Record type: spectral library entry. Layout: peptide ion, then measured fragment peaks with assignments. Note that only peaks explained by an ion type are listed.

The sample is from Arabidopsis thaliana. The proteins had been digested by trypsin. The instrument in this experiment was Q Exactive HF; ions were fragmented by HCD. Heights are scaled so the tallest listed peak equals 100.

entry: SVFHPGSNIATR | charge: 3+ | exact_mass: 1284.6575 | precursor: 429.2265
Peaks
110.07 : 61 (immonium H)
112.09 : 3 (immonium R-NH3)
120.08 : 24 (immonium F)
127.09 : 3 (PG-CO internal)
145.10 : 1 (AT-CO internal)
155.08 : 6 (PG internal)
158.09 : 6 (y1-NH3)
159.11 : 100 (a2)
173.09 : 2 (AT internal)
175.12 : 26 (y1)
185.13 : 2 (IA internal)
187.11 : 9 (b2)
228.13 : 2 (NI internal)
235.12 : 2 (HP internal)
257.14 : 23 (FH-CO internal)
259.14 : 6 (y2-NH3)
276.17 : 7 (y2)
285.13 : 49 (FH internal)
330.17 : 3 (y3-NH3)
347.20 : 35 (y3)
356.16 : 9 (PGSN internal)
408.22 : 2 (y8²⁺)
443.24 : 3 (a4)
460.29 : 7 (y4)
471.23 : 7 (b4)
701.36 : 3 (y7-NH3)
718.38 : 7 (y7)
797.42 : 3 (y8-H2O)
798.41 : 20 (y8-NH3)
815.44 : 74 (y8)
826.38 : 3 (b8)
Confidence: almost certain

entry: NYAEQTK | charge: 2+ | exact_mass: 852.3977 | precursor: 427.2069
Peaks
74.06 : 16 (immonium T)
84.04 : 12 (immonium E-H2O)
84.08 : 27 (immonium K-NH3)
87.06 : 26 (a1)
101.07 : 22 (immonium Q)
101.11 : 2 (immonium K)
102.06 : 2 (immonium E)
129.10 : 28 (y1-H2O)
130.09 : 18 (y1-NH3)
136.08 : 100 (immonium Y)
147.11 : 27 (y1)
173.09 : 8 (AE-CO internal)
201.09 : 12 (AE internal)
212.10 : 4 (QT-H2O internal)
230.11 : 4 (QT internal)
230.15 : 12 (y2-H2O)
240.10 : 10 (EQ-H2O internal)
248.16 : 35 (y2)
250.12 : 73 (a2)
258.11 : 7 (EQ internal)
261.09 : 11 (b2-NH3)
278.11 : 5 (b2)
329.14 : 5 (AEQ internal)
358.21 : 17 (y3-H2O)
359.19 : 23 (y3-NH3)
376.22 : 9 (y3)
487.25 : 32 (y4-H2O)
505.26 : 33 (y4)
576.30 : 40 (y5)
Confidence: almost certain

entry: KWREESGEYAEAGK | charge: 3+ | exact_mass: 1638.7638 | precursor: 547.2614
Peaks
129.10 : 88 (y1-H2O)
130.09 : 37 (y1-NH3)
136.08 : 100 (immonium Y)
147.11 : 29 (y1)
173.09 : 6 (AE-CO internal)
186.12 : 12 (y2-H2O)
201.09 : 6 (AE internal)
204.13 : 50 (y2)
275.17 : 39 (y3)
386.20 : 9 (y4-H2O)
404.21 : 8 (y4)
475.25 : 25 (y5)
583.27 : 7 (b9²⁺)
638.32 : 9 (y6)
756.34 : 6 (y13²⁺)
824.38 : 5 (y8)
856.39 : 5 (b7-NH3)
985.45 : 8 (b8-NH3)
1002.46 : 20 (b8)
Confidence: almost certain

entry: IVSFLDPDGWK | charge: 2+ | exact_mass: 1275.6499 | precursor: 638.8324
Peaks
120.08 : 27 (immonium F)
129.10 : 16 (y1-H2O)
130.09 : 8 (y1-NH3)
147.11 : 15 (y1)
159.09 : 7 (immonium W)
159.11 : 1 (VS-CO internal)
169.10 : 2 (VS-H2O internal)
185.09 : 3 (DP-CO internal)
185.17 : 100 (a2)
187.11 : 7 (VS internal)
207.11 : 31 (SF-CO internal)
213.09 : 11 (DP internal)
213.16 : 29 (b2)
233.16 : 3 (FL-CO internal)
235.11 : 14 (SF internal)
261.16 : 2 (FL internal)
270.11 : 15 (PDG internal)
282.18 : 9 (b3-H2O)
300.19 : 6 (b3)
316.17 : 3 (y2-NH3)
333.19 : 7 (y2)
348.19 : 2 (SFL internal)
359.14 : 11 (DGW internal)
385.13 : 6 (DPDG internal)
390.21 : 36 (y3)
456.19 : 11 (PDGW internal)
463.22 : 2 (SFLD internal)
505.24 : 3 (y4)
584.29 : 10 (y5-H2O)
602.29 : 90 (y5)
717.32 : 10 (y6)
830.41 : 10 (y7)
977.47 : 2 (y8)
1064.51 : 13 (y9)
Confidence: almost certain

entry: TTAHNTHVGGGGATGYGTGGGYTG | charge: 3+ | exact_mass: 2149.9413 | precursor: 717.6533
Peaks
159.08 : 38 (y2-H2O)
175.11 : 28 (a2)
177.09 : 100 (y2)
185.09 : 41 (b2-H2O)
198.09 : 14 (GTG-H2O internal)
203.10 : 13 (b2)
216.10 : 30 (GTG internal)
230.11 : 8 (GAT internal)
256.13 : 26 (b3-H2O)
273.12 : 9 (GTGG internal)
322.14 : 49 (y3-H2O)
379.16 : 12 (y4-H2O)
382.17 : 14 (b7²⁺)
383.20 : 7 (a4)
411.20 : 14 (b4)
436.18 : 15 (y5-H2O)
493.21 : 10 (y6-H2O)
525.24 : 14 (b5)
545.76 : 37 (b12²⁺)
572.26 : 9 (b13-H2O²⁺)
581.27 : 28 (b13²⁺)
622.79 : 37 (b14-H2O²⁺)
626.29 : 13 (b6)
651.30 : 55 (b15-H2O²⁺)
660.31 : 52 (b15²⁺)
669.30 : 9 (y8)
741.83 : 8 (b16²⁺)
745.34 : 15 (b7-H2O)
763.35 : 50 (b7)
770.35 : 14 (b17²⁺)
862.41 : 35 (b8)
1062.51 : 7 (a12)
1090.49 : 8 (b12)
1161.54 : 11 (b13)
1245.55 : 14 (b14-NH3)
1319.62 : 11 (b15)
Confidence: almost certain

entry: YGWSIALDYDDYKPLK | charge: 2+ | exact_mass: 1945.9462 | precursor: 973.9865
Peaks
136.08 : 47 (immonium Y)
147.11 : 16 (y1)
157.13 : 4 (IA-CO internal)
159.09 : 100 (immonium W)
173.13 : 6 (SI-CO internal)
183.15 : 13 (PL-CO internal)
185.13 : 5 (IA internal)
201.12 : 5 (SI internal)
211.15 : 7 (PL internal)
221.09 : 17 (b2)
244.11 : 7 (GW internal)
251.10 : 6 (DY-CO internal)
256.11 : 5 (WS-H2O internal)
260.20 : 5 (y2)
272.16 : 12 (SIA internal)
274.12 : 4 (WS internal)
279.10 : 12 (DY internal)
292.17 : 4 (YK internal)
300.16 : 7 (ALD internal)
313.13 : 6 (GWS-H2O internal)
331.14 : 6 (GWS internal)
339.24 : 5 (y3-H2O)
357.25 : 50 (y3)
394.12 : 21 (DYD internal)
407.17 : 6 (b3)
476.19 : 16 (b4-H2O)
485.34 : 17 (y4)
494.20 : 16 (b4)
507.21 : 5 (LDYD internal)
509.15 : 15 (DYDD internal)
648.41 : 19 (y5)
763.43 : 13 (y6)
878.47 : 5 (y7)
1041.53 : 20 (y8)
1156.56 : 26 (y9)
1269.64 : 12 (y10)
1340.67 : 30 (y11)
1453.75 : 5 (y12)
1540.78 : 12 (y13)
Confidence: highly likely